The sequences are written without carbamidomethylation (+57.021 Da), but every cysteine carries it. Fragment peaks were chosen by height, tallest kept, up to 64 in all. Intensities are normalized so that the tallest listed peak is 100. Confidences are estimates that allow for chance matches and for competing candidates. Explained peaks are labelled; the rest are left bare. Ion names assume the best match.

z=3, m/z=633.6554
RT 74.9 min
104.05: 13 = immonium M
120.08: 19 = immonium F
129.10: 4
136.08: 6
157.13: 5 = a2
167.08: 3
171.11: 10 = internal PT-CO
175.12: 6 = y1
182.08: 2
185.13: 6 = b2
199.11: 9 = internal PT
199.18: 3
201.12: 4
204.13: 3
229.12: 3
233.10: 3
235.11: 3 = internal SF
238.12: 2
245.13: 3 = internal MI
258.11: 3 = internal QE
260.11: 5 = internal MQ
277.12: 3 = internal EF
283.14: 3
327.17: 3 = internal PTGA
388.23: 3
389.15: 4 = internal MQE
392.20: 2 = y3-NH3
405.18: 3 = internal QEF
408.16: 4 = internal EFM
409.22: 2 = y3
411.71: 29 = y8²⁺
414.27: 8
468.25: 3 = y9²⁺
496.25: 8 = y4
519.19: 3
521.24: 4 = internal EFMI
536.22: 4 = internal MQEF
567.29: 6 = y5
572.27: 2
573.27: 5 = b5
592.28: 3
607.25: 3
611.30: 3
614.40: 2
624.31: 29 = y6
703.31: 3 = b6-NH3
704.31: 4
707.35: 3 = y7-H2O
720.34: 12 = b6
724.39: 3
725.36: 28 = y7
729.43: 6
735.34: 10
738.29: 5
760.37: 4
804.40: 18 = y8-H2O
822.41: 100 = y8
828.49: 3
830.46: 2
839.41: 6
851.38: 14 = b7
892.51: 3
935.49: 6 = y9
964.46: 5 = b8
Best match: LAMQEFMILPTGASSFR, confident
Mods: none
Formula: C85H135N21O24S2
Share of listed intensity explained: 78%
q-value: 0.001
Order not shown by the fragments: L1-A2, M3-E5, S15-F16

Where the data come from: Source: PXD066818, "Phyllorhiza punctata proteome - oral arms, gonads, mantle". Recorded for this sample: organism: Phyllorhiza punctata; material: mantle; setting: aquarium-maintained adults. The peptides come from proteins digested with trypsin. Data were collected on Q Exactive HF.